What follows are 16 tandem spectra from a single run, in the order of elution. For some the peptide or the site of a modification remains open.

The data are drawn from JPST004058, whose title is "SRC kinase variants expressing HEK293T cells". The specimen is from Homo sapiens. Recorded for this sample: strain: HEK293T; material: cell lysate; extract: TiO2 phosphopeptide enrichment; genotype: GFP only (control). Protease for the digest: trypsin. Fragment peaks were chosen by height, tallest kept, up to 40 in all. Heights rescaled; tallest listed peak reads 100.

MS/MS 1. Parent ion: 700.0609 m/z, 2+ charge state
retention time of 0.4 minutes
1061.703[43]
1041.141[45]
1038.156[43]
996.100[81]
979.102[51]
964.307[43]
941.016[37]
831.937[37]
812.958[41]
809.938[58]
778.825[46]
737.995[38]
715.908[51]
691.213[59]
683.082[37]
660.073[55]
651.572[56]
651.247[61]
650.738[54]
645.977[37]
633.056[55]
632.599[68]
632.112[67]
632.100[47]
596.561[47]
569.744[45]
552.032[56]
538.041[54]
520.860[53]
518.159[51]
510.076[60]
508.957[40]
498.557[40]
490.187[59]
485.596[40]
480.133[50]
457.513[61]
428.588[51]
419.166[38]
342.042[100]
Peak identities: no assignments
Peptide call: none found

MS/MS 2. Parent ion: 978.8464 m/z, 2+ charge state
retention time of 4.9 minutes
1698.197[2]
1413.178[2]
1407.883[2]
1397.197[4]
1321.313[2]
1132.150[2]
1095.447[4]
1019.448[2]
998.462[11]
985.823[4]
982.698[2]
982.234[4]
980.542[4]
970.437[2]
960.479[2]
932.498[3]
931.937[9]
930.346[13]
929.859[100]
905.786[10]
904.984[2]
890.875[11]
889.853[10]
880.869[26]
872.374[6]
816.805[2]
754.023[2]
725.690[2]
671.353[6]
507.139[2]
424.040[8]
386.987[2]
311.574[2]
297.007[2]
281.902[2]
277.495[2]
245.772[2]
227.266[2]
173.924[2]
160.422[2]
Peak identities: no assignments
Peptide call: none found

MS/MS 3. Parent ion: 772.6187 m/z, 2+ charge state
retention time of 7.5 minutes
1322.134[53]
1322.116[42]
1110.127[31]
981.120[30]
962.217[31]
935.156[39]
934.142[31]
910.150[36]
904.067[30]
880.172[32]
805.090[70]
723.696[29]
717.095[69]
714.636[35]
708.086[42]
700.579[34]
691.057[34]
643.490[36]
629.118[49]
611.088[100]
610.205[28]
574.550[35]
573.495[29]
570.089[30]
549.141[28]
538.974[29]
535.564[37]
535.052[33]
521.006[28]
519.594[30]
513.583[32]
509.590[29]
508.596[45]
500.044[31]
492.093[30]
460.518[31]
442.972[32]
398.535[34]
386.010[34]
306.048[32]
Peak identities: no assignments
Peptide call: no reliable match

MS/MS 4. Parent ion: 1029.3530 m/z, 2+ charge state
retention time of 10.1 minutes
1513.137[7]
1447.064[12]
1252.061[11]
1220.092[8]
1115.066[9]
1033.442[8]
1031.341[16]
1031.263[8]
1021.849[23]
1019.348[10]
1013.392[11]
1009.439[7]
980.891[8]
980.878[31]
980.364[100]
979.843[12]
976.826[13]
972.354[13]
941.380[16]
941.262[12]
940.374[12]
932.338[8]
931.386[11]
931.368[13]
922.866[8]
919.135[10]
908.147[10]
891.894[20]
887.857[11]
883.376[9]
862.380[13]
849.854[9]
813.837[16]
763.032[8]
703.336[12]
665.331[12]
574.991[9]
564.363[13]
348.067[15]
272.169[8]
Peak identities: no assignments
Peptide call: not identified

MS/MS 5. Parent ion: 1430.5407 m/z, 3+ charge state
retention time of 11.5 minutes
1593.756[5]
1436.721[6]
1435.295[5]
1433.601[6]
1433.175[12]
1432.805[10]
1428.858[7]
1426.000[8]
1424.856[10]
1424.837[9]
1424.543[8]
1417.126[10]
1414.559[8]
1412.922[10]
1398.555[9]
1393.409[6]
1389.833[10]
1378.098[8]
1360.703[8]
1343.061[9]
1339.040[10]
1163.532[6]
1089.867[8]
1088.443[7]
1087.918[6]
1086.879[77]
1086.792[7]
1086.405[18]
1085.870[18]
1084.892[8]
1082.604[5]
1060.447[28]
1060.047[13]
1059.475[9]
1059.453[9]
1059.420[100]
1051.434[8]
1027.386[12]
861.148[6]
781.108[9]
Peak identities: no assignments
Peptide call: no confident match

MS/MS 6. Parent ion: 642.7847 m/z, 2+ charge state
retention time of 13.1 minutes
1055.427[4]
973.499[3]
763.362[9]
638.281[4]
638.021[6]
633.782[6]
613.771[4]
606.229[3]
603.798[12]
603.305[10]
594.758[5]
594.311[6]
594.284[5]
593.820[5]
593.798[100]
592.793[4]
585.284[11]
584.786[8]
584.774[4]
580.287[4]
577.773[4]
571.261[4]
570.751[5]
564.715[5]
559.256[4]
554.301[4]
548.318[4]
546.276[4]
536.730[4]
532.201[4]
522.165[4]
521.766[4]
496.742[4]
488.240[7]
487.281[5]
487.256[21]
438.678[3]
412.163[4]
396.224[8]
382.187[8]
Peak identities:
763.362 y6
382.187 y6++
973.499 y8
487.256 y8++
570.751 y9++
521.766 y9-H3PO4++
593.798 prec-H3PO4++
633.782 prec-H2O++
Peptide call: SGS[+79.9663]PISSEERR
Reliability: 0.85
Other candidates: none in contention
Bonds covered: 3 of 10
Taxon: Homo sapiens

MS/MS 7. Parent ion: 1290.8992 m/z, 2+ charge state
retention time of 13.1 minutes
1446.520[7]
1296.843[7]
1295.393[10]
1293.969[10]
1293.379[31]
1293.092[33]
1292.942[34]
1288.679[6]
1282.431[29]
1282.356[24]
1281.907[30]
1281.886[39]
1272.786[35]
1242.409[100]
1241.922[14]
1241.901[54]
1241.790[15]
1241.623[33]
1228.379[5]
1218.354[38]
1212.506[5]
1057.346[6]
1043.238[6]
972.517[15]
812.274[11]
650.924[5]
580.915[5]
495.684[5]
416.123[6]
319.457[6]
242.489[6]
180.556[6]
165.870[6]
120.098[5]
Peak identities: no assignments
Peptide call: unknown

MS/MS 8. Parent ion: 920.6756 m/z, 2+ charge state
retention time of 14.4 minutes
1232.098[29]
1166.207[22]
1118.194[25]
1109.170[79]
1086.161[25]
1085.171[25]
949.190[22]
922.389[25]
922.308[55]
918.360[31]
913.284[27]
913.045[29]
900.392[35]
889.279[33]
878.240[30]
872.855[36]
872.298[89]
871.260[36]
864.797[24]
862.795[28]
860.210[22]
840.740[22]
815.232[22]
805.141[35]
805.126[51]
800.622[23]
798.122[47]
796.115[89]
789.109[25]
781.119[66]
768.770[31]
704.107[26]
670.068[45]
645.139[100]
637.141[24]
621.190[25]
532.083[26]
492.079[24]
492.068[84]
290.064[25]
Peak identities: no assignments
Peptide call: no reliable match

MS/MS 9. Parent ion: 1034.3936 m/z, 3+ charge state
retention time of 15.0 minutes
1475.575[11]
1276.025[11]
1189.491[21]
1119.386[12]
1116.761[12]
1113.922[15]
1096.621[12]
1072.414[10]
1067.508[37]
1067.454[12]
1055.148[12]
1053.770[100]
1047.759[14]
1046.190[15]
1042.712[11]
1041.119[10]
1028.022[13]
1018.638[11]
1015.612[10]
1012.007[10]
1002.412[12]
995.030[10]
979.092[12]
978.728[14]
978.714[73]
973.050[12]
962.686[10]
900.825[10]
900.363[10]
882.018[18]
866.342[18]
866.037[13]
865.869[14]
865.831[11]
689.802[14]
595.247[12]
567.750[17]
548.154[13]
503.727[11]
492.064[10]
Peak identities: no assignments
Peptide call: unknown

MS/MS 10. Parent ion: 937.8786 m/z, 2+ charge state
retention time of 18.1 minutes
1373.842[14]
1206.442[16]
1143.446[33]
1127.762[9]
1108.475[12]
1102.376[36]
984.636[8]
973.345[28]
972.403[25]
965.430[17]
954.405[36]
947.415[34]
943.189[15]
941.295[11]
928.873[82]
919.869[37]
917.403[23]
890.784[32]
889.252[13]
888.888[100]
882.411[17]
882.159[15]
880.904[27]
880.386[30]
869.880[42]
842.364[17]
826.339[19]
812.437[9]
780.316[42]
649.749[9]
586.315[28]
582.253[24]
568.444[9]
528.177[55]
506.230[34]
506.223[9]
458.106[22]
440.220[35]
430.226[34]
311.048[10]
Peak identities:
1206.442 y12
506.230 b5
1108.475 y12-H3PO4
954.405 b9-NH3
888.888 prec-H3PO4++
928.873 prec-H2O++
Peptide call: LSSSMYSSQGS[+79.9663]SGSSQSK
Reliability: 0.10
Other candidates: LSSSMYSSQGSSGSSQS[+79.9663]K, 0.10; LSSSMYSSQGSSGSS[+79.9663]QSK, 0.10; LSSSMYSSQGSSGS[+79.9663]SQSK, 0.10
These differ only in where the modification sits.

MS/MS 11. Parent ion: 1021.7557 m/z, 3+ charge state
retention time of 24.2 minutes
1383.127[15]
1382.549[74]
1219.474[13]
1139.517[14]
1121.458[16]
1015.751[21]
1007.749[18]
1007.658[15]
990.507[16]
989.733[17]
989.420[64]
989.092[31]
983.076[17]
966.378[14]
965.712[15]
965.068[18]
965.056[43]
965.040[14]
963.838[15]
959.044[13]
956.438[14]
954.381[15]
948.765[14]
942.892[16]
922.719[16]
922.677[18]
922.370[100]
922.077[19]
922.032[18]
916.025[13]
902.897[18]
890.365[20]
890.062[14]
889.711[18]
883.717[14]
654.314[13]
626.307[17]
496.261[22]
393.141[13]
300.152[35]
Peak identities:
626.307 y5
990.507 y9
1382.549 y26++
922.032 y26+++
965.056 y27+++
300.152 b3
654.314 b7
1219.474 b24++
989.092 prec-H3PO4+++
1015.751 prec-H2O+++
496.261 int. PAVPM
989.420 prec-H3PO4+++ iso1
Peptide call: VAEPGAEATSSTGEES[+79.9663]GS[+79.9663]EHPPAVPMHNK
Reliability: 0.10
Other candidates: VAEPGAEATSS[+79.9663]TGEESGS[+79.9663]EHPPAVPMHNK, 0.10; VAEPGAEATS[+79.9663]STGEESGS[+79.9663]EHPPAVPMHNK, 0.10; VAEPGAEATSS[+79.9663]TGEES[+79.9663]GSEHPPAVPMHNK, 0.05
These differ only in where the modification sits.

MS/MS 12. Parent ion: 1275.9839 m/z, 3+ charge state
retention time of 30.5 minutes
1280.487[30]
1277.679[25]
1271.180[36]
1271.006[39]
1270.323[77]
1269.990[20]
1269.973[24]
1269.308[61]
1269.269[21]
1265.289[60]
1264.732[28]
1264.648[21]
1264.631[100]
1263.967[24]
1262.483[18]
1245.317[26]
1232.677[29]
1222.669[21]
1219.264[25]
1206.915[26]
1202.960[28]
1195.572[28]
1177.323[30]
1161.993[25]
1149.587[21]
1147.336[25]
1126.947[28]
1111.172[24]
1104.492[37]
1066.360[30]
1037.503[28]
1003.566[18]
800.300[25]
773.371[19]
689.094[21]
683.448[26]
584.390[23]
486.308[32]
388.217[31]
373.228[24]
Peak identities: no assignments
Peptide call: no peptide assigned

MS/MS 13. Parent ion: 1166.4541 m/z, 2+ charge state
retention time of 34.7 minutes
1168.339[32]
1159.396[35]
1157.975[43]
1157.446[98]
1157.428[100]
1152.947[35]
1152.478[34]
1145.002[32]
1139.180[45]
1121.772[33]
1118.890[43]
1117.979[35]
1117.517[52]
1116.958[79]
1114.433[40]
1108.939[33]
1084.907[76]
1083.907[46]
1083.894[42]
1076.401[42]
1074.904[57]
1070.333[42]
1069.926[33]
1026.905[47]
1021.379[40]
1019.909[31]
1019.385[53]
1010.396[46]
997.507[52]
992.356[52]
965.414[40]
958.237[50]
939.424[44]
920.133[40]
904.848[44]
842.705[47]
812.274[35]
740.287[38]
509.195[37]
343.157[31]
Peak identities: no assignments
Peptide call: unknown

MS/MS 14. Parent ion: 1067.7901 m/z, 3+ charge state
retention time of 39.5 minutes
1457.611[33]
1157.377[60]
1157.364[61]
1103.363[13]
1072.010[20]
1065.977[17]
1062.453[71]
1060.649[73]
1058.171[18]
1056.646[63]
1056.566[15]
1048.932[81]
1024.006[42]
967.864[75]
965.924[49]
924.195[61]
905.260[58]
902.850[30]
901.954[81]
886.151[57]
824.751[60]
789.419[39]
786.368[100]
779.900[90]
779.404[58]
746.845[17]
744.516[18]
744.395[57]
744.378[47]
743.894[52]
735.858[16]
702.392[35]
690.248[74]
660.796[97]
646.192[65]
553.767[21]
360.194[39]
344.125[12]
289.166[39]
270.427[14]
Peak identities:
289.166 y2
360.194 y3
702.392 y6
789.419 y7
743.894 y14++
779.404 y15++
744.395 y14++ iso1
779.900 y15++ iso1
Peptide call: S[+79.9663]GEDESQEDVLMDEAPSNLSQASTLQANR
Reliability: 0.30
Other candidates: SGEDES[+79.9663]QEDVLMDEAPSNLSQASTLQANR, 0.25
These differ only in where the modification sits.

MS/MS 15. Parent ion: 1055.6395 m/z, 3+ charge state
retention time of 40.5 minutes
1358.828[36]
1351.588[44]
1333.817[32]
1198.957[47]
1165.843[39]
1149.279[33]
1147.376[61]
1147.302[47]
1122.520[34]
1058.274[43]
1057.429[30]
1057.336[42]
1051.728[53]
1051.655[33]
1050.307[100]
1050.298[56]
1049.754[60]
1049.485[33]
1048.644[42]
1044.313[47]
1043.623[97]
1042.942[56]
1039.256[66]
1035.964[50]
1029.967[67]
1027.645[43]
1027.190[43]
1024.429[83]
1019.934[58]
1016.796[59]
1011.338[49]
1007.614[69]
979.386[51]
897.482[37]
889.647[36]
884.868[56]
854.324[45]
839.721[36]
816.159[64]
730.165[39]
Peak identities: no assignments
Peptide call: unidentified

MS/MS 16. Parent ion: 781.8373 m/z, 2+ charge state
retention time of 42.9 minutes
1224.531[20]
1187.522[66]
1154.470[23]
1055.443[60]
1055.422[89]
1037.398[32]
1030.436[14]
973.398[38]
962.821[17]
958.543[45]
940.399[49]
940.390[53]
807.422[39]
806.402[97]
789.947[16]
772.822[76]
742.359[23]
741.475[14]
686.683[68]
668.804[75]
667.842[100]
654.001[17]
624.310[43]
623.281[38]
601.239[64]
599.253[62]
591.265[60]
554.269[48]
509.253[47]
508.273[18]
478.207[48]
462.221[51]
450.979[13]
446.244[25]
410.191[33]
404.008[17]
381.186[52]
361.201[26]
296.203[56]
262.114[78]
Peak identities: no assignments
Peptide call: unknown